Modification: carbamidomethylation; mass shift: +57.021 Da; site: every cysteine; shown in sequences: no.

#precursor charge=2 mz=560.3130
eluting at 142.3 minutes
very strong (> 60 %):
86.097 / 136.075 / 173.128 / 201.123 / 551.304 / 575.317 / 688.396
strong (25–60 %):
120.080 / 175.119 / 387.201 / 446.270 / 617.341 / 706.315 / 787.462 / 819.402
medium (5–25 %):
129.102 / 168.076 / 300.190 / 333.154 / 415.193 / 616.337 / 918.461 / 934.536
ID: QGFVLEGTLR
How sure: 0.99
Formula: C50H82N14O15; Calculated monoisotopic mass: 1118.6084 Da; Error: +2.7 ppm; Intensity explained: 56%; Cleavages seen: 6 of 9; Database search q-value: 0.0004; Protein's organism: Pseudomonas putida; Precursor neutral mass: 1118.611 Da; Stretches of unproven order: Q1-G2, G7-L9
Assignments:
Imm-L/I	86.097
y(6)	688.396
precursor-18^2	551.304
y(5)	575.317
y(1)	175.119
y(4)	446.270
y(7)	787.462
Imm-F	120.080
b(3)	333.154
b(2)-18	168.076
y(8)	934.536
b(4)-17	415.193

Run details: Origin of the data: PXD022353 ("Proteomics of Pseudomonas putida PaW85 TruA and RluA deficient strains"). The specimen is from Pseudomonas putida KT2440. Recorded for this sample: strain: PaW85 (KT2440 isogenic); material: whole cells; genotype: truA deletion; medium: M9 glucose + casamino acids; time: mid-log phase. Digestion: trypsin. The spectra were recorded on LTQ Orbitrap XL.